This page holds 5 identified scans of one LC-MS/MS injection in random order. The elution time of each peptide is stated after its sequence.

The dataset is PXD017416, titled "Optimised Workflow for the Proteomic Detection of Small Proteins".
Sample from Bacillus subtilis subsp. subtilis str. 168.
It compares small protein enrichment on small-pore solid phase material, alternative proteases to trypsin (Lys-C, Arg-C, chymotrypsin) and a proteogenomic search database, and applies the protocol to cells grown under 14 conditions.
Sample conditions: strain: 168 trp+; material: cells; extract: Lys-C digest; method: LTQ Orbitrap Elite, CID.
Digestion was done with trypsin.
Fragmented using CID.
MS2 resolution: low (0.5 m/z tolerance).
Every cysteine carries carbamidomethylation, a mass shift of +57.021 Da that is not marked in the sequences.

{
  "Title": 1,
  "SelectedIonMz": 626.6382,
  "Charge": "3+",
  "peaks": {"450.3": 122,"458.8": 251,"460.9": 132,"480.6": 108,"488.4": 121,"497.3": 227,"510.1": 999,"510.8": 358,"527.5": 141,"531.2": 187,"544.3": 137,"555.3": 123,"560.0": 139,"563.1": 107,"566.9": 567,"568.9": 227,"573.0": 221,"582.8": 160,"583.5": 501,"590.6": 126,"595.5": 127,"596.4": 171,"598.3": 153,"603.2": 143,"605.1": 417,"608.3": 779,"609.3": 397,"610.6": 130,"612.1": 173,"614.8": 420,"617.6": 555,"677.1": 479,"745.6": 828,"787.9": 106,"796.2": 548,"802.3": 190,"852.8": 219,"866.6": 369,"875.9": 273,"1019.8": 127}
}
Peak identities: y7 2+ (458.8), y9 2+ +SD (560.0), y11 2+ +FS (677.1), y13 2+ +TH (796.2), y13 3+ (531.2), y14 2+ +I (852.8), y14 3+ (568.9), b14 2+ (802.3), b15 2+ +E (866.6), b13 3+ or y12 3+ (497.3), y10 2+ or b11 2+ (603.2), y12 2+ or b13 2+ (745.6)
Shortlist:
#1 SSITHFSSDQNRELEK: 99%
RT (min): 33.1

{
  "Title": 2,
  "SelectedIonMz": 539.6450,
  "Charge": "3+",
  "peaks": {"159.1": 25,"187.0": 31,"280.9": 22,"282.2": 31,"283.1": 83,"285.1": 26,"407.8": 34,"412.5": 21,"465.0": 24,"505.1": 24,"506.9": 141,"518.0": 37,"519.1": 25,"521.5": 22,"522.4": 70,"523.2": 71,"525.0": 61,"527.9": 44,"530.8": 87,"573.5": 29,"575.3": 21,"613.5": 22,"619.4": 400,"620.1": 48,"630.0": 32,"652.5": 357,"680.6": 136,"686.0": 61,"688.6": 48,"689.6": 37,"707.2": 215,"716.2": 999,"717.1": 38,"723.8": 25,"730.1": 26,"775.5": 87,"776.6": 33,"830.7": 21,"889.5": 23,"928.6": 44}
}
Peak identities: y5 (575.3), y7 +SI (775.5), y10 2+ +RTL (573.5), y11 2+ +I (630.0), y12 2+ +T (680.6), y13 2+ +A (716.2), b2 +SV (187.0), y13-H2O 2+ (707.2), a2 (159.1), y7 M+1 (776.6)
Shortlist:
#1 SVATIRTLSIDAIEK: 99%
RT (min): 107.1

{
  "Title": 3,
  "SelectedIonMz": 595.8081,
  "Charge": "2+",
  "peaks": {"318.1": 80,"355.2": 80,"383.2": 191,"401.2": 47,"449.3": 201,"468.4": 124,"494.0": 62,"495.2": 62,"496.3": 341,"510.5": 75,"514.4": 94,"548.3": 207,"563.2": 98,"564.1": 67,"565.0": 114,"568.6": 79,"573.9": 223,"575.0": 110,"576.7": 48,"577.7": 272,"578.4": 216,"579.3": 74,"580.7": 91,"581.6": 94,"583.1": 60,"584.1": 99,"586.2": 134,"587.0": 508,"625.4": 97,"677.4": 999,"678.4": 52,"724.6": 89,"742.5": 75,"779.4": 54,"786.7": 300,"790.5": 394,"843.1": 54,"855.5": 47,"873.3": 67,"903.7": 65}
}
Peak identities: y3 +NGK (318.1), y4 +M (449.3), y5 +V (548.3), y6 +E (677.4), y7 +I (790.5), y8 +L (903.7), b4 (401.2), b5 +I (514.4), b7 +EV (742.5), b8 +M (873.3), b4-H2O (383.2), b5-H2O (496.3), b6-H2O (625.4), b8-H2O (855.5), precursor-H2O 2+ (587.0), y6 M+1 (678.4)
Shortlist:
#1 EGTLIEVMNGK: 99%
RT (min): 79.8

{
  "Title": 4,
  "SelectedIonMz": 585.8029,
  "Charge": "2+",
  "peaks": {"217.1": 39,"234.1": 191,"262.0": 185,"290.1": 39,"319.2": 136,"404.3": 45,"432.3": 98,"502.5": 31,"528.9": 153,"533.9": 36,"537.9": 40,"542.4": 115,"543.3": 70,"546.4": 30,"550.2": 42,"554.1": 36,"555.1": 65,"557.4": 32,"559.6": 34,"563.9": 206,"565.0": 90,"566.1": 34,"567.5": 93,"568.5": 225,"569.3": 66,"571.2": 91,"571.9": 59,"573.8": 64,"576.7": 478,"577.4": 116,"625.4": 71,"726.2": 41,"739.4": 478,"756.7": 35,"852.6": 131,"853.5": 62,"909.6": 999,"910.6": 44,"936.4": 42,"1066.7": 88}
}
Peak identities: y5 (625.4), y6 +N (739.4), y7 +I (852.6), y8 +G (909.6), y9 2+ +F (528.9), b2 +NF (262.0), b3 +G (319.2), b4 +I (432.3), b5 +N (546.4), b8-NH3 (936.4), a2 (234.1), a4 (404.3), precursor-H2O 2+ (576.7), y7 M+1 (853.5), y8 M+1 (910.6)
Shortlist:
#1 NFGINYMLAK: 99%
RT (min): 89.1

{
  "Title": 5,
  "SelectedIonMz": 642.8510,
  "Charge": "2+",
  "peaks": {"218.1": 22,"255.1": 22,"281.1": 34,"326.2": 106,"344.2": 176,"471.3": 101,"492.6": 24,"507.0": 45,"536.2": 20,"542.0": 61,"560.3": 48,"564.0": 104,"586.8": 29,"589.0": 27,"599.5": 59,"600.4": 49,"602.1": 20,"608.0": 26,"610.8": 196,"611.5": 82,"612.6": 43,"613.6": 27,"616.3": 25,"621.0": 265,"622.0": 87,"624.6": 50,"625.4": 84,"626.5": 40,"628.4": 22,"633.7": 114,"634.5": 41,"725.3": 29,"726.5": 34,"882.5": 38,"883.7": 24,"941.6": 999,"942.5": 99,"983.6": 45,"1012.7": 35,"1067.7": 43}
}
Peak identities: y2 +AK (218.1), y6 (560.3), y10 (941.6), y10 2+ (471.3), y11 +A (1012.7), y11 2+ (507.0), y13 2+ +GG (564.0), y14 2+ +A (599.5), b5 (344.2), b9 (725.3), b13 (1067.7), b4-H2O (255.1), b5-H2O (326.2), precursor-H2O 2+ (633.7), y10 M+1 (942.5)
Shortlist:
#1 SAGGAPANVSAAIAK: 99%
RT (min): 41.6